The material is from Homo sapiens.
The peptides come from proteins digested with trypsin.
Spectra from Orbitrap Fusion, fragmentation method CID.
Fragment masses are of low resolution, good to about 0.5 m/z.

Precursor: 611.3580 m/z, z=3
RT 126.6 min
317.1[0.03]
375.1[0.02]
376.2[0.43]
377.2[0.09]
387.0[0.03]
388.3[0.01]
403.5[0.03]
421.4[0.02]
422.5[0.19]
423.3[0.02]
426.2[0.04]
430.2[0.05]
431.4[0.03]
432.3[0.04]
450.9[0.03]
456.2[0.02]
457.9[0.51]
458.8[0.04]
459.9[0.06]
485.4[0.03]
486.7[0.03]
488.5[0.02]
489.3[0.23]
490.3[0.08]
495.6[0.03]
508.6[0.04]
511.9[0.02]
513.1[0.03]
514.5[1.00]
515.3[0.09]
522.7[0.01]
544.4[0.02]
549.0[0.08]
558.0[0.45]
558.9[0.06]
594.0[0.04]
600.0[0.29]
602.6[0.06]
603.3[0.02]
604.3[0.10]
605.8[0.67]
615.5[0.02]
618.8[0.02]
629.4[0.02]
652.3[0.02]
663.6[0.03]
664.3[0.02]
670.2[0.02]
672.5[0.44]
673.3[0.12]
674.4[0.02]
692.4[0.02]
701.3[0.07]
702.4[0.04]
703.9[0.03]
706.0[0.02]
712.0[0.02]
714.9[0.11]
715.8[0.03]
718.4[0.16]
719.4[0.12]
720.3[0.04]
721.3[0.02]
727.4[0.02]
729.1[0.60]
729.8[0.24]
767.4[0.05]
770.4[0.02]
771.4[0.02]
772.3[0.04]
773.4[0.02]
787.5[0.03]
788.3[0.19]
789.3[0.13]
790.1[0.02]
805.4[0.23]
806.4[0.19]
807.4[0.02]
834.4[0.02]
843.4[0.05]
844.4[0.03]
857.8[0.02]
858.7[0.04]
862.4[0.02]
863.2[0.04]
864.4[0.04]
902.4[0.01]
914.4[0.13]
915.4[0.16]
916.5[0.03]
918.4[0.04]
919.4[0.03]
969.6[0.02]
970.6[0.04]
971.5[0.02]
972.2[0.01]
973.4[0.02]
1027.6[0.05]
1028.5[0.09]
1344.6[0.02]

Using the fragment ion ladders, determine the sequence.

The precursor is at m/z 611.3580, its charge is 3+, and its neutral mass is 1831.052 Da.

The y series goes from the C-terminus, and its starting value is water plus a proton (19.018):
y1 376.2: +357.2 = K(+229.16)
y2 489.3: +113.1 = L/I
y3 604.3: +115.0 = D
y4 718.4: +114.1 = N
y5 805.4: +87.0 = S
y6 918.4: +113.0 = L/I
Taking the last y ion from MH+ leaves 913.7 = an unresolved gap

The b ladder begins at 1.007 (a proton) and is read from the N-terminus:
b ion 772.3: +771.3 = an unresolved gap
b ion 843.4: +71.1 = A
b ion 914.4: +71.0 = A
b ion 1027.6: +113.2 = L/I

Combined: [771.3]AALSNDLK[TMT6plex]. These steps give only the mass of each gap. Each L may be isoleucine.

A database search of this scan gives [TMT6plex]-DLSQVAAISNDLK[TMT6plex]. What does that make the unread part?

[TMT6plex]-DLSQV accounts for the 771.3 gap (calc. 771.433).
The whole peptide comes to 1831.046 Da, against 1831.052 measured.

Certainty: 0.99
Assigned peaks:
mz,ion
317.1,a1
376.2,y1
377.2,y1 13C
422.5,b6++
430.2,a2
457.9,b7++
459.9,y6++
489.3,y2
490.3,y2 13C
514.5,b8++
549.0,b9-H2O++
558.0,b9++
604.3,y3
672.5,b11++
701.3,y4-NH3
702.4,y4-NH3 13C
718.4,y4
729.1,b12++
772.3,b5
773.4,b5 13C
787.5,y5-H2O
788.3,y5-NH3
789.3,y5-NH3 13C
805.4,y5
843.4,b6
844.4,b6 13C
914.4,b7
918.4,y6
919.4,y6 13C
1027.6,b8